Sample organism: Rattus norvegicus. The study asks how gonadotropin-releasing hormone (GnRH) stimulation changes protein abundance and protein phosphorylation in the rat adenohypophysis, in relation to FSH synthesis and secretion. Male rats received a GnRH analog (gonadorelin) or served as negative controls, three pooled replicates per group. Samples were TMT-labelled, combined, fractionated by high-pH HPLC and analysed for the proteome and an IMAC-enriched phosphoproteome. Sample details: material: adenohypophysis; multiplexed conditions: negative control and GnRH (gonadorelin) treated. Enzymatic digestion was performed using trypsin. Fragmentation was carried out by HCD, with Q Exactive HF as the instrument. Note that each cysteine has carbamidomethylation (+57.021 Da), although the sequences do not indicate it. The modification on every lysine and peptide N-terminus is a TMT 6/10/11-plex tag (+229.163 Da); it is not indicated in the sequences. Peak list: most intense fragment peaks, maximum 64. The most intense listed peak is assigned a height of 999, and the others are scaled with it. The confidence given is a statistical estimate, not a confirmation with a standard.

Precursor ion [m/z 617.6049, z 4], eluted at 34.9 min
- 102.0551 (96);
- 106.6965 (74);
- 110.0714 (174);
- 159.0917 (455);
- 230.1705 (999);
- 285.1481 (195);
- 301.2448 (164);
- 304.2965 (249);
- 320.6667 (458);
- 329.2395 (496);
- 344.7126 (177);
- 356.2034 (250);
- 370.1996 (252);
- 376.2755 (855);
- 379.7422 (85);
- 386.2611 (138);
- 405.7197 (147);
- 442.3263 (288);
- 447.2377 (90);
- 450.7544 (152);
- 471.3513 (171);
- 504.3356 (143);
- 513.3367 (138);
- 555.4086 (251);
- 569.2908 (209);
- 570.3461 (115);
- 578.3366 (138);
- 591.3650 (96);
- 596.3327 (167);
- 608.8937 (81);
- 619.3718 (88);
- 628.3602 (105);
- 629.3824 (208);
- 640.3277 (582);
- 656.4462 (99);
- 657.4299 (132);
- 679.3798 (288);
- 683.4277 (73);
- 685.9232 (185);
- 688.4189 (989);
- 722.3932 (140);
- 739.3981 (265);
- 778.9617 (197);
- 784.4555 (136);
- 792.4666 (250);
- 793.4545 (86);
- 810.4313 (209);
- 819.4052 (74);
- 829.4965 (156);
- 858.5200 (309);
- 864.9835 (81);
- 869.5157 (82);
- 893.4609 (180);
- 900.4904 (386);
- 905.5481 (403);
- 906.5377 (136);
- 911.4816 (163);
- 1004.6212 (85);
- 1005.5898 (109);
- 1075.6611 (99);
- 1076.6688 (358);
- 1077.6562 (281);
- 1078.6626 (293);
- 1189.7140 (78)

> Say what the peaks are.
110.0714 = Imm-H, 159.0917 = Imm-W, 230.1705 = cleaved tag, 285.1481 = b3++, 320.6667 = b4++, 344.7126 = y4++, 370.1996 = b5++, 376.2755 = y1+, 405.7197 = b6++, 447.2377 = b7-H2O++, 450.7544 = y6++, 471.3513 = internal-LK, 504.3356 = y2+, 569.2908 = b3+, 570.3461 = internal-KPD, 591.3650 = y3+, 629.3824 = y7++, 640.3277 = b4+, 657.4299 = internal-WLK, 683.4277 = internal-LKPD, 685.9232 = y8++, 688.4189 = y4+, 739.3981 = b5+, 778.9617 = y9++, 784.4555 = b10++, 810.4313 = b6+, 829.4965 = y10++, 893.4609 = b7-H2O+, 900.4904 = y6+, 905.5481 = y12-H2O++, 911.4816 = b7+

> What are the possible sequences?
1. HSDAVATWLKPDPSQK | near certain